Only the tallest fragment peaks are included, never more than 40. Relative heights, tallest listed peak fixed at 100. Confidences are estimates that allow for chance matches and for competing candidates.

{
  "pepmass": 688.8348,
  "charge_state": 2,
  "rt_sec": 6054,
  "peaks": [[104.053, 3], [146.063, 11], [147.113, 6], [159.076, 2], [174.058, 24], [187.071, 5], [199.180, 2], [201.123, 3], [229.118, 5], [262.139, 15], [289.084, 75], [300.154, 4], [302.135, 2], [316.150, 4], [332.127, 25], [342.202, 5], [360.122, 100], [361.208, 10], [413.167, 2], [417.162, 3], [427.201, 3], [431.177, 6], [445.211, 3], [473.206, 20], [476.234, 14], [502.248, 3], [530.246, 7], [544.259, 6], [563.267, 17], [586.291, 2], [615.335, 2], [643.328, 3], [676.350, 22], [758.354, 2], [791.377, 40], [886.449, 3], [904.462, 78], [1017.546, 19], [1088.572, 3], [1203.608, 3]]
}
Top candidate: (+42.01)-MDAIIDLSDVDK
Conf.: 99%
Mods: acetylation on the N-terminus
Chemical formula: C58H97N13O23S
Theoretical neutral mass: 1375.6541 Da
Species: Sordaria macrospora
Neutral mass: 1375.655 Da
Order not shown by the fragments: none
Explained peaks: 104.053: immonium M; 146.063: a1; 147.113: y1; 159.076: int. DA-CO; 174.058: b1; 187.071: int. DA; 201.123: int. LS; 229.118: int. ID; 262.139: y2; 289.084: b2; 300.154: int. DAI; 302.135: int. SDV; 316.150: int. DLS; 332.127: a3; 342.202: int. IID; 360.122: b3; 361.208: y3; 417.162: int. SDVD; 431.177: int. DLSD; 445.211: a4; 473.206: b4; 476.234: y4; 563.267: y5; 586.291: b5; 676.350: y6; 791.377: y7; 886.449: y8-H2O; 904.462: y8; 1017.546: y9; 1088.572: y10; 1203.608: y11

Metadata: The origin of the sample is Sordaria macrospora. Sample conditions: strain: R19027 (wild type); genotype: wild type; genome: PRJNA391581; material: mycelium; time: 7 days; medium: BMM liquid medium; method: trypsin digestion, pH 8. Proteolytic enzyme: trypsin.